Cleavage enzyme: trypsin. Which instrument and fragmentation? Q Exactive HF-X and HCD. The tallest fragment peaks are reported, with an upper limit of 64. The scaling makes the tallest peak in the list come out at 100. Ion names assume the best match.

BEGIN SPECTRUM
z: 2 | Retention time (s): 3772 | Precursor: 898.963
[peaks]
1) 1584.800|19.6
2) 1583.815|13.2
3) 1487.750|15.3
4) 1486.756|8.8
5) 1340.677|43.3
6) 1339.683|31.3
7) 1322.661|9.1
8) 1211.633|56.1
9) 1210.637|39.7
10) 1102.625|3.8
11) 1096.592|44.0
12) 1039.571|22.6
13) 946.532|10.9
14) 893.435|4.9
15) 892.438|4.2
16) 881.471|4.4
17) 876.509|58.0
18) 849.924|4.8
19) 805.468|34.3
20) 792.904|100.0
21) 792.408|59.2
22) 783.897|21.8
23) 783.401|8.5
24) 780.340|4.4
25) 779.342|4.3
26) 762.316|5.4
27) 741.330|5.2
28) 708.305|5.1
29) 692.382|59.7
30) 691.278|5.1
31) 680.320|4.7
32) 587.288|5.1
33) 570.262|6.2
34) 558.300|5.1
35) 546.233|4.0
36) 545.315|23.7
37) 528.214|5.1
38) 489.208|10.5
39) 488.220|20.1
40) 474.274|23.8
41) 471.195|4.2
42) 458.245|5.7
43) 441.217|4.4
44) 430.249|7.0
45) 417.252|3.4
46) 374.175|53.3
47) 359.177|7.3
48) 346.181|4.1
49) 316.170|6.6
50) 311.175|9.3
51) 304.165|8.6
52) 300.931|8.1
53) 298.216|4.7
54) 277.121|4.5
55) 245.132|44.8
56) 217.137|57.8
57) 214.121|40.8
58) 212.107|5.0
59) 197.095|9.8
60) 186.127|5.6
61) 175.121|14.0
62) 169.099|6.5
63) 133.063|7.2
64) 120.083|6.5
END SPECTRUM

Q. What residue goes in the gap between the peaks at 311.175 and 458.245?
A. The gap comes to 147.070. The residue that fits is phenylalanine (F), residue mass 147.068.

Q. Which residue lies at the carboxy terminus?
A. Arginine (R).

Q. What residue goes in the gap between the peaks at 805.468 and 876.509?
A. A residue mass of 71.037, that of alanine (A), matches the observed gap of 71.041.

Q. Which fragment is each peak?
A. 175.121 -> y1; 304.165 -> y2; 417.252 -> y3; 474.274 -> y4; 545.315 -> y5; 692.382 -> y6; 805.468 -> y7; 876.509 -> y8; 1039.571 -> y9; 1096.592 -> y10; 1210.637 -> y11; 1339.683 -> y12; 1486.756 -> y13; 1583.815 -> y14; 792.408 -> y14++; 214.121 -> b2; 311.175 -> b3; 458.245 -> b4; 587.288 -> b5; 1322.661 -> y12-NH3; 783.401 -> y14-H2O++; 783.897 -> y14-NH3++; 197.095 -> b2-NH3; 441.217 -> b4-NH3; 570.262 -> b5-NH3; 741.330 -> b7-NH3; 186.127 -> a2; 430.249 -> a4; 212.107 -> internal NP; 217.137 -> internal PF-CO; 245.132 -> internal PF; 277.121 -> internal FE; 359.177 -> internal NPF; 374.175 -> internal PFE; 488.220 -> internal NPFE; 708.305 -> internal PFENGY; 120.083 -> F immonium; 792.904 -> y14++ isotope; 1211.633 -> y11 isotope; 1340.677 -> y12 isotope; 1487.750 -> y13 isotope

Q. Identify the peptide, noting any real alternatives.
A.
* VNPFENGYAIFAGLER (prob. 99%)

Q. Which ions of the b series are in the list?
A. b2, b3, b4 and b5.

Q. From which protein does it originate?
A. Nicotinate phosphoribosyltransferase (RAK27_09005, A0AAW9K3K9, Carnobacterium maltaromaticum), residues 43 to 58.